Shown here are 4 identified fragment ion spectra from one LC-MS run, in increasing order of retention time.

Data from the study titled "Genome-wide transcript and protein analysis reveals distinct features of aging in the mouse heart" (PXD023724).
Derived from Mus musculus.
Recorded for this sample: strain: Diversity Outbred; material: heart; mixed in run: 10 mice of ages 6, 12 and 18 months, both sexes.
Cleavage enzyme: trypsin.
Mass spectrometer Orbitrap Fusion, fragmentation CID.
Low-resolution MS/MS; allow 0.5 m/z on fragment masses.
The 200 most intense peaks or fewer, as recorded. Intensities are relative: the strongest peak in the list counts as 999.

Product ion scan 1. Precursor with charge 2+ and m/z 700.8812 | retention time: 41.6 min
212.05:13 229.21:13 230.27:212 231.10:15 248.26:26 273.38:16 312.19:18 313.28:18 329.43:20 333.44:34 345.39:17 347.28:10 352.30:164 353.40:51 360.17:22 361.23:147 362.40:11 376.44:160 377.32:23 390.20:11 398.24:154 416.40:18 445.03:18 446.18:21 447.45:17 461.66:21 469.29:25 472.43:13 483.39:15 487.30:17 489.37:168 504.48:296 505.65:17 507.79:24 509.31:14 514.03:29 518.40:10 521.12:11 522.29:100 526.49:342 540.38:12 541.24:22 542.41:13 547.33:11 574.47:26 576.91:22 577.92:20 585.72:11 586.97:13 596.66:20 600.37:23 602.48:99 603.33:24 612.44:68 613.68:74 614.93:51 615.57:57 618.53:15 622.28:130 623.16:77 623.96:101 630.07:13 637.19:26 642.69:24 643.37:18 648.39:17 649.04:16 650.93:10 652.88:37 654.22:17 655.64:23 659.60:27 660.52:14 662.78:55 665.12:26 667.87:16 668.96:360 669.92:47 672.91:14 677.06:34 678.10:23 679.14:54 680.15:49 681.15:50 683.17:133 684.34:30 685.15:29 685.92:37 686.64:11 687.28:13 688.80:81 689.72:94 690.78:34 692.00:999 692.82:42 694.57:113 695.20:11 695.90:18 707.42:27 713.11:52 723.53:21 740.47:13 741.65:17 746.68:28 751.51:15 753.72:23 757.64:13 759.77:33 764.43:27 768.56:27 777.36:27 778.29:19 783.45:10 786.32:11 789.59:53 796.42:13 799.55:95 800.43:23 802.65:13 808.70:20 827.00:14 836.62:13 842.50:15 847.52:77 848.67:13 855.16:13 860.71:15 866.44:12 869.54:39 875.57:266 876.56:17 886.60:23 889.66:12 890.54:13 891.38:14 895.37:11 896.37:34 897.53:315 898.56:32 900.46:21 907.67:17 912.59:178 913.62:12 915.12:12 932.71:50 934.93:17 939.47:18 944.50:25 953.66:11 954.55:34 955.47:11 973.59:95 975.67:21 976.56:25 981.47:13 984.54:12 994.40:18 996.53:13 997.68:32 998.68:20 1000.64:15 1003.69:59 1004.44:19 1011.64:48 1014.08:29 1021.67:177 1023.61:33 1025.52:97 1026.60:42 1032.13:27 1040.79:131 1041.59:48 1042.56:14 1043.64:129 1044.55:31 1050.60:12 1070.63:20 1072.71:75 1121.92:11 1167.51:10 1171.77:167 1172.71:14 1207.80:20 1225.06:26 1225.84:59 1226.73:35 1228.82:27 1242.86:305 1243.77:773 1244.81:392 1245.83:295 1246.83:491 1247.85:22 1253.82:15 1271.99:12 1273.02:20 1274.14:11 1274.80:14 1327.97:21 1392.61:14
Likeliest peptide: [TMT6plex]-MQLSGEGAK[TMT6plex] + a sodium ion in place of a proton (+21.982 Da) (site open) [0.90]
Source protein: Mitochondrial 2-oxoglutarate/malate carrier protein (Slc25a11, Q9CR62)
Ions assigned: 333.44: a1 | 361.23: b1 | 362.40: b1 isotope | 376.44: y1 | 377.32: y1 isotope | 489.37: b2 | 504.48: y3 | 505.65: y3 isotope | 574.47: a3 | 602.48: b3 | 603.33: b3 isotope | 692.00: p-H2O++ | 694.57: y5-H2O | 799.55: y6 | 800.43: y6 isotope | 897.53: b6 | 898.56: b6 isotope | 912.59: y7 | 913.62: y7 isotope | 954.55: b7 | 955.47: b7 isotope | 1023.61: y8-NH3 | 1025.52: b8 | 1026.60: b8 isotope | 1040.79: y8

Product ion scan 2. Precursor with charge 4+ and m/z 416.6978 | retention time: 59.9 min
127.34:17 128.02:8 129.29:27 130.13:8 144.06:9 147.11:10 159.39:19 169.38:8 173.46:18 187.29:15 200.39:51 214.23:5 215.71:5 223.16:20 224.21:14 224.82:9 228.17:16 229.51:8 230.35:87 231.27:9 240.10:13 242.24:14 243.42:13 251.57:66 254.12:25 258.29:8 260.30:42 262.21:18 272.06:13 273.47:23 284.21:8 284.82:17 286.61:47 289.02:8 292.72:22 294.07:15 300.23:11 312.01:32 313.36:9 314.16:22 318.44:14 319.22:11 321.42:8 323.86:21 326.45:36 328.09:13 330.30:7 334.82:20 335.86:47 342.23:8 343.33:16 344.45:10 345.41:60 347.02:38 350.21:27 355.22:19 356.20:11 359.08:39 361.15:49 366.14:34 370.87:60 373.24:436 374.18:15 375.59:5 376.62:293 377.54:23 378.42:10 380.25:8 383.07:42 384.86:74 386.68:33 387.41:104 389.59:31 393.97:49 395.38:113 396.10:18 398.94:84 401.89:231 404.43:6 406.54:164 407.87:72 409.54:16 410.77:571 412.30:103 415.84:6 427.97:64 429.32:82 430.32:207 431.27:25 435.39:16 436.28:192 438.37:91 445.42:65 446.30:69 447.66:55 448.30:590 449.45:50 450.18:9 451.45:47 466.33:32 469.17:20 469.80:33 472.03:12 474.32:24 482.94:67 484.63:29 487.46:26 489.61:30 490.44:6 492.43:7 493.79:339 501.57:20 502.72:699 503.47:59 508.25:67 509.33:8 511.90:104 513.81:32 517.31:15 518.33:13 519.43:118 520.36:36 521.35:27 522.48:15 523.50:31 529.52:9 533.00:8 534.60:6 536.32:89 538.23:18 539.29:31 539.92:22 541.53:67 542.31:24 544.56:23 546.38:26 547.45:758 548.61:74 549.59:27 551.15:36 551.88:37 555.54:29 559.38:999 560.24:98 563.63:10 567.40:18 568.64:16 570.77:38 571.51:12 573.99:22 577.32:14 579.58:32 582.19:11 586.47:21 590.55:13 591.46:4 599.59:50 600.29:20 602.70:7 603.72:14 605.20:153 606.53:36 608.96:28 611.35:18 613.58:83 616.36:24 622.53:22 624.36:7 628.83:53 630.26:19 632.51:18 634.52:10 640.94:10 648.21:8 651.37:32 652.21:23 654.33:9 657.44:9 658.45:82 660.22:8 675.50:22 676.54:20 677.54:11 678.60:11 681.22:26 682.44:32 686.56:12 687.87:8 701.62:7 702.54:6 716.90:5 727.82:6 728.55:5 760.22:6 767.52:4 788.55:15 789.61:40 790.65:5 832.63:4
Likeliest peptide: [TMT6plex]-MSVIEEGDC[Carbamidomethyl]K[TMT6plex] and a calcium ion in place of two protons (+37.947 Da), position not fixed by the fragments [0.90]
Source protein: Glycogen phosphorylase, brain form (Pygb, Q8CI94)
Ions assigned: 395.38: b5++ | 412.30: p-H2O++++ | 429.32: y5-H2O++ | 430.32: b2-H2O | 431.27: b2-H2O isotope | 438.37: y5++ | 448.30: b2 | 449.45: b2 isotope | 493.79: y6-H2O++ | 502.72: y6++ | 519.43: a3 or y2-NH3 | 536.32: y2 | 547.45: b3 | 548.61: b3 isotope | 559.38: y7++ | 789.61: b5 | 790.65: b5 isotope

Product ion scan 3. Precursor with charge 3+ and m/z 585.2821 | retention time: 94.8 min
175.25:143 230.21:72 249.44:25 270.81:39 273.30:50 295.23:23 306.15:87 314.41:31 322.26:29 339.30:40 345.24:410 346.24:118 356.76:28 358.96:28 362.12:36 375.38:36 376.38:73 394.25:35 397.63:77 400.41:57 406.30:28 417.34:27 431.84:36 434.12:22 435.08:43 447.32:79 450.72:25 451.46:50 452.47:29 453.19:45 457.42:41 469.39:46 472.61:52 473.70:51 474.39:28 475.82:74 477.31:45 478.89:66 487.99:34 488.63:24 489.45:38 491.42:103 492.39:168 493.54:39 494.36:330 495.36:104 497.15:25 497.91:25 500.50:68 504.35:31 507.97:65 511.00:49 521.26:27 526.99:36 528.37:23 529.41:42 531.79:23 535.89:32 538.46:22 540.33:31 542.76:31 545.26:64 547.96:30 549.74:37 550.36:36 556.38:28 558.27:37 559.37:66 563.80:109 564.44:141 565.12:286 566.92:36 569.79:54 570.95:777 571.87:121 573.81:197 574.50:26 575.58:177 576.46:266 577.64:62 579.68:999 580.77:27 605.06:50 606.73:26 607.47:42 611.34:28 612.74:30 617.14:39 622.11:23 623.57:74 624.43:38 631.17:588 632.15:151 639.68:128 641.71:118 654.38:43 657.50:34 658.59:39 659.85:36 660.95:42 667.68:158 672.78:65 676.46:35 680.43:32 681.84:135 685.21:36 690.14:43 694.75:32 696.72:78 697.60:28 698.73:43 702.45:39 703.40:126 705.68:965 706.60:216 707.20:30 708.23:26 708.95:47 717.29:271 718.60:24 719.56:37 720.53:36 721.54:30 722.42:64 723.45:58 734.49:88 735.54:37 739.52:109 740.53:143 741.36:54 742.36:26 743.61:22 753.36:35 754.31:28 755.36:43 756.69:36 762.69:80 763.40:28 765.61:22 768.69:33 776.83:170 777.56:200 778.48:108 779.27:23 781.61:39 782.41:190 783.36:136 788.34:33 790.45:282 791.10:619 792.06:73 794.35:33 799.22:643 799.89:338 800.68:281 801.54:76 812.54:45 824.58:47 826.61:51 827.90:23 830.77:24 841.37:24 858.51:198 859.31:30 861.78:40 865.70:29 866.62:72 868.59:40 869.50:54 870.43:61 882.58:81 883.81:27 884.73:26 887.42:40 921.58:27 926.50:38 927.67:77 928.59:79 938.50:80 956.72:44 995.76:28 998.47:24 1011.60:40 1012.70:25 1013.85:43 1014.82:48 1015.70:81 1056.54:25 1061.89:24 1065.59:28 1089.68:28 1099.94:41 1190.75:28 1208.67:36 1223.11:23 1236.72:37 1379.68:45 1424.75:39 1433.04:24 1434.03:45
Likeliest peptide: [TMT6plex]-DFFTAGSPGETAFR with a sodium ion in place of a proton (+21.982 Da) (unlocalised) [0.90]
Ions assigned: 175.25: y1 | 322.26: y2 | 345.24: b1 | 492.39: b2 | 493.54: b2 isotope | 494.36: y4 | 495.36: y4 isotope | 579.68: p-H2O+++ | 631.17: b10++ | 702.45: y6 | 705.68: y13++ | 717.29: b12++ | 740.53: b4 | 741.36: b4 isotope | 782.41: y7-NH3 | 790.45: b13++ | 868.59: b6

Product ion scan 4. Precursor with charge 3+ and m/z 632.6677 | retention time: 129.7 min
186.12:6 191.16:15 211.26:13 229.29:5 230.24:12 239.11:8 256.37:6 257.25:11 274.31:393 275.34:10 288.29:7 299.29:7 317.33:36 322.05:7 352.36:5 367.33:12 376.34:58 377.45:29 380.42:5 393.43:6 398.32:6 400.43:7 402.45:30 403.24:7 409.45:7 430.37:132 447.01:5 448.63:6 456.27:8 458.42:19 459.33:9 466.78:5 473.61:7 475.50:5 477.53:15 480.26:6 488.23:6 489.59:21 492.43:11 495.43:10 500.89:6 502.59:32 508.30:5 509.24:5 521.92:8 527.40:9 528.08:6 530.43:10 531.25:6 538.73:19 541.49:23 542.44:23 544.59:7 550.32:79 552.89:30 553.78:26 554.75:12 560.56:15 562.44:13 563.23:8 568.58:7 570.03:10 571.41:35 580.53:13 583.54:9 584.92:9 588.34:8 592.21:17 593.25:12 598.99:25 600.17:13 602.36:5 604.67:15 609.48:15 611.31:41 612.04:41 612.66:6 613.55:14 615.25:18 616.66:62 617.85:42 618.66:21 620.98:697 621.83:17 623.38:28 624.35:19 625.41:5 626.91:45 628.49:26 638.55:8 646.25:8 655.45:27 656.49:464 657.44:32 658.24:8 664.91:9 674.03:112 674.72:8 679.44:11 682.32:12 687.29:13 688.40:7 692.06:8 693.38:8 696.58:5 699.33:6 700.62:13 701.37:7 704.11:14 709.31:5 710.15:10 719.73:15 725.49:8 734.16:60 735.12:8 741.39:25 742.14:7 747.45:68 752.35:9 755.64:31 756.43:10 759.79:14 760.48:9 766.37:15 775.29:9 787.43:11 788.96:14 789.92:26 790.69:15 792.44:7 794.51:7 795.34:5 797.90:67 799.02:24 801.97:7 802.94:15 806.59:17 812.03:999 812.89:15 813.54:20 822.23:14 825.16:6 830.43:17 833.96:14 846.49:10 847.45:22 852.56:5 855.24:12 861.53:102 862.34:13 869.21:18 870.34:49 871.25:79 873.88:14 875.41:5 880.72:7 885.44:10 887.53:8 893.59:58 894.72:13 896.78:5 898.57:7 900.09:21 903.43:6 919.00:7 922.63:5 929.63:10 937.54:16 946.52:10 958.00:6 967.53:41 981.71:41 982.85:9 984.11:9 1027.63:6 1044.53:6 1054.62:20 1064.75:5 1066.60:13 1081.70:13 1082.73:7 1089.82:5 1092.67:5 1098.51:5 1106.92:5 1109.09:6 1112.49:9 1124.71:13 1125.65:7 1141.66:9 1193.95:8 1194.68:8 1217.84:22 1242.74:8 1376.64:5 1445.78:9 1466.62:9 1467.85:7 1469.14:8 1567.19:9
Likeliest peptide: [TMT6plex]-SLPEVPETIEFEVR plus a sodium ion in place of a proton (+21.982 Da), site not determined [0.90]
Source protein: Basement membrane-specific heparan sulfate proteoglycan core protein (Hspg2, Q05793)
Ions assigned: 274.31: y2 | 317.33: b1 | 402.45: a2 | 430.37: b2 | 502.59: b7++ | 550.32: y4 | 552.89: b8++ | 571.41: y9++ | 612.04: y10-H2O++ | 620.98: y10++ | 626.91: p-H2O+++ | 628.49: a4 | 656.49: b4 | 657.44: b4 isotope | 674.03: b10++ | 734.16: y12++ | 747.45: b11++ | 755.64: b5 | 812.03: b12++ | 861.53: b13++ | 893.59: y7 | 894.72: y7 isotope | 1217.84: b9